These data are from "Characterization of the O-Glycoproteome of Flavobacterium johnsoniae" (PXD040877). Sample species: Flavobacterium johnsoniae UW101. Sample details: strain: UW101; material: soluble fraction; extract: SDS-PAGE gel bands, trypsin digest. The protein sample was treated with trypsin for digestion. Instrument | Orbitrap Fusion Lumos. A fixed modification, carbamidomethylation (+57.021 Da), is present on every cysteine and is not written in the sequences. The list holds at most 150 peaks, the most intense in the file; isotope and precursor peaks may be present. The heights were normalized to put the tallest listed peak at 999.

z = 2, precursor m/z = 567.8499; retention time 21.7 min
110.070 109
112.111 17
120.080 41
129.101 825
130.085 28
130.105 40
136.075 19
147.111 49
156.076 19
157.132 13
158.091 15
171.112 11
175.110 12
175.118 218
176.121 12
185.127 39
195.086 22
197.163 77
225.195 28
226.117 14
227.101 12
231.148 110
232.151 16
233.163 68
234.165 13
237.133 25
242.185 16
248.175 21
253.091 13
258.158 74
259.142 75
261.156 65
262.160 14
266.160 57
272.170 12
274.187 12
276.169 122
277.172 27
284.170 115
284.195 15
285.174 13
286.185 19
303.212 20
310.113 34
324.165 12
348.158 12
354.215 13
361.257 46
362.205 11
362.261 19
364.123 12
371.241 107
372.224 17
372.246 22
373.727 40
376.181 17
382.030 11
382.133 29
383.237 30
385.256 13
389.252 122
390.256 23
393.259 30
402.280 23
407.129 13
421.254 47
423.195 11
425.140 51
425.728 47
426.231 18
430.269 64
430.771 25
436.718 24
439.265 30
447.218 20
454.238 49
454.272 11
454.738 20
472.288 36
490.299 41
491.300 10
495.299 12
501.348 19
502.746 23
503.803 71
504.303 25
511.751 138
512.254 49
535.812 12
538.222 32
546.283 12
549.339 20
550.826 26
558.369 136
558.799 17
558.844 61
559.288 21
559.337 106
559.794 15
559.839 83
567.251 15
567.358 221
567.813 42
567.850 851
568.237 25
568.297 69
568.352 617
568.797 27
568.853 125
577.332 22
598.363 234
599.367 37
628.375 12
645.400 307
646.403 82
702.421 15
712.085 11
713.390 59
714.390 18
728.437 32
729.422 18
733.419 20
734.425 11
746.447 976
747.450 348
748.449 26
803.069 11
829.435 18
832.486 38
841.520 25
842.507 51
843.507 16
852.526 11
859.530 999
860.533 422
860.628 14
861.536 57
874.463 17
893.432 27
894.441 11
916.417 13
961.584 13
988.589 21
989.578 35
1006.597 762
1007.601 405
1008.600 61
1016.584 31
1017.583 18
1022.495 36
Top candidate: KFITSGVVKR
Conf.: high
Runners-up: none found
Modifications: none | Formula: C52H91N15O13 | Theoretical neutral mass: 1133.6921 Da | Precursor error: -6.0 ppm | Source protein: Large ribosomal subunit protein bL9 (rplI, A5FE75) | Location: 111-120 | Organism: Flavobacterium johnsoniae
Annotated peaks:
- imm. F, 120.080
- y1-NH3, 158.091
- y1, 175.118
- y1 M+1, 176.121
- int FI-CO, 233.163
- int FI-CO M+1, 234.165
- a2, 248.175
- b2-H2O, 258.158
- b2-NH3, 259.142
- int FI, 261.156
- int FI M+1, 262.160
- b2, 276.169
- b2 M+1, 277.172
- y2-NH3, 286.185
- y2, 303.212
- a3, 361.257
- int FIT, 362.205
- a3 M+1, 362.261
- b3-H2O, 371.241
- b3-NH3, 372.224
- b3-H2O M+1, 372.246
- y7++, 373.727
- y3-NH3, 385.256
- b3, 389.252
- b3 M+1, 390.256
- y3, 402.280
- y8++, 430.269
- y8++ M+1, 430.771
- b4-H2O, 472.288
- b4, 490.299
- b4 M+1, 491.300
- y4, 501.348
- y9++, 503.803
- y9++ M+1, 504.303
- a5, 549.339
- y5, 558.369
- precursor-H2O++, 558.844
- precursor-NH3++, 559.337
- precursor-NH3++ M+1, 559.839
- precursor++, 567.850
- precursor++ M+1, 568.352
- precursor++ M+2, 568.853
- b5, 577.332
- y6-NH3, 628.375
- y6, 645.400
- y6 M+1, 646.403
- y7-H2O, 728.437
- y7-NH3, 729.422
- b7, 733.419
- b7 M+1, 734.425
- y7, 746.447
- y7 M+1, 747.450
- y7 M+2, 748.449
- b8, 832.486
- y8-H2O, 841.520
- y8-NH3, 842.507
- y8-NH3 M+1, 843.507
- y8, 859.530
- y8 M+1, 860.533
- y8 M+2, 861.536
- y9-H2O, 988.589
- y9-NH3, 989.578
- y9, 1006.597
- y9 M+1, 1007.601
- y9 M+2, 1008.600